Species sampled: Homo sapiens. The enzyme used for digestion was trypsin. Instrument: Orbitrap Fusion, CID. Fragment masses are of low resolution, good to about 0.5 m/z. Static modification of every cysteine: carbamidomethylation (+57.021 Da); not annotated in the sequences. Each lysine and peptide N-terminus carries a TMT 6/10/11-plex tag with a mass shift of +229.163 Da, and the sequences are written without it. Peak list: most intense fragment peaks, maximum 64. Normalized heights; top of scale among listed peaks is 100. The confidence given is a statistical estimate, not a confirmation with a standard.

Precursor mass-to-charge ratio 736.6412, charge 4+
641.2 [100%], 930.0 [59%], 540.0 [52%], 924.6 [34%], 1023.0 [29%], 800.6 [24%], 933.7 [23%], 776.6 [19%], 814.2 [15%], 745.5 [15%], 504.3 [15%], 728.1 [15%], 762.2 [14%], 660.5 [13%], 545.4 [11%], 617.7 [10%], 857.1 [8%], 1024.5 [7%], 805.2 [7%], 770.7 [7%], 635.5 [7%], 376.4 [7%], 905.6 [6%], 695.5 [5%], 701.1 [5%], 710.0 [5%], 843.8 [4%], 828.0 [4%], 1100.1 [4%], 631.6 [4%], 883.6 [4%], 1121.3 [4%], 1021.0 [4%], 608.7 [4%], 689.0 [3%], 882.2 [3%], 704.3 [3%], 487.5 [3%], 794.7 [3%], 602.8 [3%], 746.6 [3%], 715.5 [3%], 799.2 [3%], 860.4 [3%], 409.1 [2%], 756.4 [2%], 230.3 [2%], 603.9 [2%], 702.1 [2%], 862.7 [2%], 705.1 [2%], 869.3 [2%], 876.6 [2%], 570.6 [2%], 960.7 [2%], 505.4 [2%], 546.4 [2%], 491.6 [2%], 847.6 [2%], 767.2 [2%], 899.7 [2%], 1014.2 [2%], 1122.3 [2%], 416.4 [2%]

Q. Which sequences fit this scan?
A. SVEDRFDQQKNDYDQLQK, 99%

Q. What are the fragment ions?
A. 376.4: y1, 487.5: y2-NH3, 504.3: y2, 505.4: y2 13C, 540.0: b7^2+, 545.4: b3, 546.4: b3 13C, 617.7: y3, 641.2: b12^3+, 660.5: b4, 745.5: y4, 746.6: y4 13C, 762.2: y14^3+, 776.6: b15^3+, 800.6: y15^3+, 814.2: b16^3+, 857.1: b17^3+, 924.6: y11-H2O^2+, 933.7: y11^2+, 1100.1: b14^2+

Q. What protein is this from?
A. Desmoplakin (DSP, P15924), residues 1127 to 1144.

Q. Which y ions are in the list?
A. y1, y2, y3, y4, y11, y14 and y15.